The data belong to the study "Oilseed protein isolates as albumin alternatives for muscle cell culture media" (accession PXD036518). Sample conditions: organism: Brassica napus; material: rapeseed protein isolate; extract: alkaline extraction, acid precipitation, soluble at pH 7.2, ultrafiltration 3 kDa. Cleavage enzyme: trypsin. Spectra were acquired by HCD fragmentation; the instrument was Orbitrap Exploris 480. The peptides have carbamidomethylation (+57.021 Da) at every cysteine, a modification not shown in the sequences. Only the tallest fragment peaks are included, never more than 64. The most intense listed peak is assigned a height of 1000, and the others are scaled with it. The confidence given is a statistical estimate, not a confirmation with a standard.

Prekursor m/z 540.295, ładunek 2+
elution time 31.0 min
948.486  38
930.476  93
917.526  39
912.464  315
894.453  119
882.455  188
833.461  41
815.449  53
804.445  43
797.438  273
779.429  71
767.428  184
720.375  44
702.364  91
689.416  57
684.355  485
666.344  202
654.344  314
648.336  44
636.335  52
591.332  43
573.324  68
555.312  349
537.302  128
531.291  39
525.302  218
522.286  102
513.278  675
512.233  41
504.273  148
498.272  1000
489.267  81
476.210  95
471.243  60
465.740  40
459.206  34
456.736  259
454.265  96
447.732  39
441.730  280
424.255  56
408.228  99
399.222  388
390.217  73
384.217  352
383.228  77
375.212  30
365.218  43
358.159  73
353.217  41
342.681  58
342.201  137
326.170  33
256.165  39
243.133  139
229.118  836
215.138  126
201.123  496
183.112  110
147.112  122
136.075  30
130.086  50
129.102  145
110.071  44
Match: IDIETAK[Hex]K
P(correct): 90%
Could also be: none found
Modified residues: a hexose on K7
Chemical formula: C46H82N10O19
Calculated monoisotopic mass: 1078.5758 Da
Explained intensity: 20%
Bonds covered: 4 of 7
Precursor neutral mass: 1078.575 Da
Fragment assignments: 129.10 y1-H2O, 130.09 y1-NH3, 147.11 y1, 201.12 a2, 229.12 b2, 342.20 b3, 471.24 b4, 531.29 precursor-H2O(2+), 591.33 y4-H2O, 720.38 y5-H2O, 833.46 y6-H2O, 948.49 y7-H2O